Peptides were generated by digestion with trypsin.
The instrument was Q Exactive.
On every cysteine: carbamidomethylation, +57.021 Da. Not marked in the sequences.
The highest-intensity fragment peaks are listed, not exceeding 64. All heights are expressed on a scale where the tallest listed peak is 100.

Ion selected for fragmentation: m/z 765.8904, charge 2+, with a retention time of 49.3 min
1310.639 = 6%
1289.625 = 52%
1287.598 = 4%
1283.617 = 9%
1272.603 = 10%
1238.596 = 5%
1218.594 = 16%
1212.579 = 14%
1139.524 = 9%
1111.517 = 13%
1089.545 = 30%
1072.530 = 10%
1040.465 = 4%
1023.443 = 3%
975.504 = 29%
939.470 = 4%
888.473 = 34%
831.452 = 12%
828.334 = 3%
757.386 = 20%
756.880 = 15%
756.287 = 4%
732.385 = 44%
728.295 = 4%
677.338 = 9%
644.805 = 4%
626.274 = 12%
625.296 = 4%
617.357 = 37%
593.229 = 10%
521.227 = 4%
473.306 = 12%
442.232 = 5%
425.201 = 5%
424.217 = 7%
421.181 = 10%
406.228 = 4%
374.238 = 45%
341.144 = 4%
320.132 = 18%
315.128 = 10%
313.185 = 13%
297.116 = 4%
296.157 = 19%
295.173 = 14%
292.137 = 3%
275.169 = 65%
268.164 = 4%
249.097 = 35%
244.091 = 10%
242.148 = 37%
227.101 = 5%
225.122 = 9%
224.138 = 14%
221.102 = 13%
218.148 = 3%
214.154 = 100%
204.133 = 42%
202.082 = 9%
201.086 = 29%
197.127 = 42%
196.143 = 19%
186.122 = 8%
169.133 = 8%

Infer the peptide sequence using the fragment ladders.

Neutral precursor mass: 1529.766 Da, from m/z 765.8904 at charge 2+.

We read the y series from the C-terminus, starting from water plus a proton (19.018):
y2 204.133: +185.115 = a gap, perhaps G + K
y3 275.169: +71.036 = A
y4 374.238: +99.069 = V
y5 473.306: +99.068 = V
y7 617.357: +144.051 = a gap, perhaps G + S
y8 732.385: +115.028 = D
y9 831.452: +99.067 = V
y10 888.473: +57.021 = G
y11 975.504: +87.031 = S
y12 1089.545: +114.041 = N
y13 1218.594: +129.049 = E
y14 1289.625: +71.031 = A
Mass difference, last y ion to MH+: 241.15 = a gap, perhaps L/I + Q

b ladder from the N-terminus, baseline proton = 1.007:
b2 242.148: +241.141 = a gap, perhaps L/I + Q
b3 313.185: +71.037 = A

Sequence with mass gaps: <241.141>AENSGVD<144.051>VVA<185.115>.

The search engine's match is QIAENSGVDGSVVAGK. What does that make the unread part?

241.141 = QI (calculated 241.143)
144.051 = GS (calculated 144.053)
185.115 = GK (calculated 185.116)
Whole peptide: calculated 1529.769 Da, measured 1529.766.

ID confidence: 0.99
Peak labels:
m/z 204.13: y2
m/z 275.17: y3
m/z 374.24: y4
m/z 473.31: y5
m/z 617.36: y7
m/z 732.39: y8
m/z 831.45: y9
m/z 888.47: y10
m/z 975.50: y11
m/z 1089.55: y12
m/z 1218.59: y13
m/z 1289.63: y14
m/z 242.15: b2
m/z 313.19: b3
m/z 186.12: y2-H2O
m/z 1072.53: y12-NH3
m/z 1272.60: y14-NH3
m/z 224.14: b2-H2O
m/z 225.12: b2-NH3
m/z 295.17: b3-H2O
m/z 296.16: b3-NH3
m/z 424.22: b4-H2O
m/z 425.20: b4-NH3
m/z 625.30: b6-H2O
m/z 626.27: b6-NH3
m/z 1040.47: b11-H2O
m/z 1139.52: b12-H2O
m/z 1238.60: b13-H2O
m/z 214.15: a2
m/z 756.88: precursor-H2O^2
m/z 201.09: int. AE
m/z 202.08: int. NS
m/z 244.09: int. EN
m/z 297.12: int. AEN-H2O
m/z 315.13: int. AEN
m/z 757.39: precursor-H2O^2+i